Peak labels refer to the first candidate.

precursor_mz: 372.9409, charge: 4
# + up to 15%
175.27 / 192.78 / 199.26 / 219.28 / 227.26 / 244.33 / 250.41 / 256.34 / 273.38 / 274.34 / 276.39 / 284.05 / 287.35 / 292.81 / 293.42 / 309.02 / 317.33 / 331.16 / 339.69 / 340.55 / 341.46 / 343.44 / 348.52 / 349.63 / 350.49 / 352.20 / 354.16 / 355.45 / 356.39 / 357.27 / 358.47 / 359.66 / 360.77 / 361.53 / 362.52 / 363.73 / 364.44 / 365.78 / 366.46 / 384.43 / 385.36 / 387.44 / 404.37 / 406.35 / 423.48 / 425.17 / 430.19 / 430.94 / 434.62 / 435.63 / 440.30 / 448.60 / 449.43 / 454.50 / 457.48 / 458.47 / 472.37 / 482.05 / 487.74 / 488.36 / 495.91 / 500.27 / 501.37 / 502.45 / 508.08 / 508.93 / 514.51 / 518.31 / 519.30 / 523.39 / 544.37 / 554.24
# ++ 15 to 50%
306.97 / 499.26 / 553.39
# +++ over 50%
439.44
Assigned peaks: 439.44: y7++ | 495.91: y8++ | 553.39: y9++ | 499.26: b4 | 306.97: b5++ | 500.27: b4 isotope
Proposed peptide: RVQDLEDNDKTR
Estimated confidence: very high
Formula: C59H101N21O24; Calculated mass: 1487.7328 Da; Error: +1.1 ppm; Backbone bonds with an ion: 3 of 11; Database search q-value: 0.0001; Neutral mass: 1487.734 Da; Order not shown by the fragments: R1-Q3, E6-R12

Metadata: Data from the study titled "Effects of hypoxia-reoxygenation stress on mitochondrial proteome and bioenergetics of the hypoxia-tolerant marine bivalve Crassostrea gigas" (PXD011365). Sample from Magallana gigas. The peptides come from proteins digested with trypsin. Low-resolution MS/MS; allow 0.5 m/z on fragment masses.